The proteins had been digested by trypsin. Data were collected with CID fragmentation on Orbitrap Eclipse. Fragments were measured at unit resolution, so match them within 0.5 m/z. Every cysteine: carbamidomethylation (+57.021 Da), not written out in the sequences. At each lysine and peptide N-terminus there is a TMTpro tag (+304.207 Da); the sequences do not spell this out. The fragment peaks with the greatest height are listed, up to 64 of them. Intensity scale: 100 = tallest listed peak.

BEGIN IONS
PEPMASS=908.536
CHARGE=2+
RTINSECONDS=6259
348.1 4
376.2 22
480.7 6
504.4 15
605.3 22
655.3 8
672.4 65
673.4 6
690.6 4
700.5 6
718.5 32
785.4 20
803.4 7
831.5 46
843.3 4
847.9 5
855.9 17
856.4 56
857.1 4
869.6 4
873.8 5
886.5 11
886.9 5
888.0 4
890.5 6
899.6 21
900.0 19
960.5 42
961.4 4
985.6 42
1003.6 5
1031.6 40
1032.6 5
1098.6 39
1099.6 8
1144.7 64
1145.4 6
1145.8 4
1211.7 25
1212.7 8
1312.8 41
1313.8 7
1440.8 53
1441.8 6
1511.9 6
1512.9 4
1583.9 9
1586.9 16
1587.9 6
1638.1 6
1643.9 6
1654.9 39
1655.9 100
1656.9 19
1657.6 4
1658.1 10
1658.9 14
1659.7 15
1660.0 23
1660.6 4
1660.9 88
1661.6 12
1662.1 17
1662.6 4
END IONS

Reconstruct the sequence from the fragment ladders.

Charge 2+ and m/z 908.536 put the neutral mass of the precursor at 1815.057 Da.

Beginning at water plus a proton (19.018), read the y ions from the C-terminus:
y? 672.4: +653.4 = a gap of unknown composition
y? 785.4: +113.0 = L/I
y? 856.4: +71.0 = A
y? 985.6: +129.2 = E
y? 1098.6: +113.0 = L/I
y? 1211.7: +113.1 = L/I
y? 1312.8: +101.1 = T
y? 1440.8: +128.0 = Q
Last y -> MH+ (whole peptide): 375.3 = A with the terminal +304.21

b series, reading in from the N-terminus, initial value a proton (1.007):
b1 376.2: +375.2 = A with the terminal +304.21
b2 504.4: +128.2 = Q
b3 605.3: +100.9 = T
b4 718.5: +113.2 = L/I
b5 831.5: +113.0 = L/I
b6 960.5: +129.0 = E
b7 1031.6: +71.1 = A
b8 1144.7: +113.1 = L/I
From the final b ion to the whole peptide (MH+ minus water): 653.4 = a gap of unknown composition

What the steps support is AQTLLEAL[653.4]; they leave the rest open. I and L are not distinguished.

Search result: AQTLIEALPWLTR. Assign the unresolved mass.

653.4: PWLTR, 653.365 by calculation
Calculated mass 1815.058 Da; observed 1815.057 Da.

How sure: 0.99
Identified fragments: 376.2 is b1, 504.4 is b2, 605.3 is b3, 655.3 is y5-NH3, 672.4 is y5, 673.4 is y5 13C, 690.6 is a4, 700.5 is b4-H2O, 718.5 is b4, 785.4 is y6, 803.4 is a5, 831.5 is b5, 856.4 is y7, 899.6 is precursor-H2O 2+, 960.5 is b6, 961.4 is b6 13C, 985.6 is y8, 1003.6 is a7, 1031.6 is b7, 1032.6 is b7 13C, 1098.6 is y9, 1099.6 is y9 13C, 1144.7 is b8, 1211.7 is y10, 1212.7 is y10 13C, 1312.8 is y11, 1313.8 is y11 13C, 1440.8 is y12, 1441.8 is y12 13C